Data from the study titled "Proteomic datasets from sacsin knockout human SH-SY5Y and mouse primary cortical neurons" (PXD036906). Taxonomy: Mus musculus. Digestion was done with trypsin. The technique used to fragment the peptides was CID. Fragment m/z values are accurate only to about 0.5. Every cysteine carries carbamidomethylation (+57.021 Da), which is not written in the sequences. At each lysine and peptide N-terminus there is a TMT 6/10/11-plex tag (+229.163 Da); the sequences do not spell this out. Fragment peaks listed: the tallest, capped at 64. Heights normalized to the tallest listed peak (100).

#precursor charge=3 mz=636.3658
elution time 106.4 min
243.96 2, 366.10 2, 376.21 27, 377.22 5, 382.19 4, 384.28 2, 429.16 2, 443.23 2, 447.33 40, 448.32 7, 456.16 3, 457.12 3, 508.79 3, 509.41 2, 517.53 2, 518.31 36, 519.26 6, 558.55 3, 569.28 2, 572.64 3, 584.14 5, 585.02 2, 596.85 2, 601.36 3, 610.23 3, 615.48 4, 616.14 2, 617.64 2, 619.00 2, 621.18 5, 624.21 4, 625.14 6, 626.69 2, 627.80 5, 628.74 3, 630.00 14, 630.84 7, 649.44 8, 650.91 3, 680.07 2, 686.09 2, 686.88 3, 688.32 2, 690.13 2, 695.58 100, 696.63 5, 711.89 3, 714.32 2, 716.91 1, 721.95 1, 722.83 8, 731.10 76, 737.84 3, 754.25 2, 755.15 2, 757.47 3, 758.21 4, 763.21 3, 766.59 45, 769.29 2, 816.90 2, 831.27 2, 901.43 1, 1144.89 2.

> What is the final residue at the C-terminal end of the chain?
Lysine, symbol K.

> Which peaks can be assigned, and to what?
376.21 (y1), 447.33 (y2), 518.31 (y3), 649.44 (y4), 508.79 (b7 2+), 630.00 (b9 2+), 695.58 (b10 2+), 731.10 (b11 2+), 766.59 (b12 2+), 377.22 (y1 isotope), 448.32 (y2 isotope), 519.26 (y3 isotope)

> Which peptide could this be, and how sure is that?
1) IILGQFDQNMAAK [almost certain]